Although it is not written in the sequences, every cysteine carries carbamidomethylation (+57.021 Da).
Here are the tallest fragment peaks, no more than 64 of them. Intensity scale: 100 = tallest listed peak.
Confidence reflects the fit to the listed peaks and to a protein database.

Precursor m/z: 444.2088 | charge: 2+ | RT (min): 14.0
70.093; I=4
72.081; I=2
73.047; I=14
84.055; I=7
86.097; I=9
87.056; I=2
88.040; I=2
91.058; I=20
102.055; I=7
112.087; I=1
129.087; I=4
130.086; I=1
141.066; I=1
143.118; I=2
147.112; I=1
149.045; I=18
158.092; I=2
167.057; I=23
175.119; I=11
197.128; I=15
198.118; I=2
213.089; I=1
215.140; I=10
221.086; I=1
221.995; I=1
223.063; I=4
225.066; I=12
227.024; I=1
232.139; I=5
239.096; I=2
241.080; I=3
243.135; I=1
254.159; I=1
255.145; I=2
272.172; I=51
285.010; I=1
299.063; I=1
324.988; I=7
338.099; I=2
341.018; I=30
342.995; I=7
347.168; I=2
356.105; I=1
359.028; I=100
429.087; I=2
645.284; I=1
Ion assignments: 86.10 [imm. L/I], 88.04 [imm. D], 102.06 [a1], 112.09 [imm. R-NH3], 158.09 [y1-NH3], 175.12 [y1], 215.14 [a2], 243.14 [b2], 255.15 [y2-NH3], 272.17 [y2], 645.28 [y5]
Top candidate: ELEEDPR 0.85
Modified residues: none
Formula: C36H58N10O16
Share of listed intensity explained: 24%
Cleavages seen: 3 of 6
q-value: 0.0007
Protein: Phosphoenolpyruvate carboxylase (ppc, Q04KL8)
Position in protein: 436-442
Species: Streptococcus pneumoniae

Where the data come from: The study's record names Streptococcus pneumoniae TIGR4 and Streptococcus pneumoniae D39. Sample details: strain: TIGR4; genotype: wild type; material: cell lysate; extract: size-exclusion fractions 4-5, >10 kDa, SDS-PAGE band. Digestion was done with trypsin. Measurements were performed with Q Exactive HF as the instrument.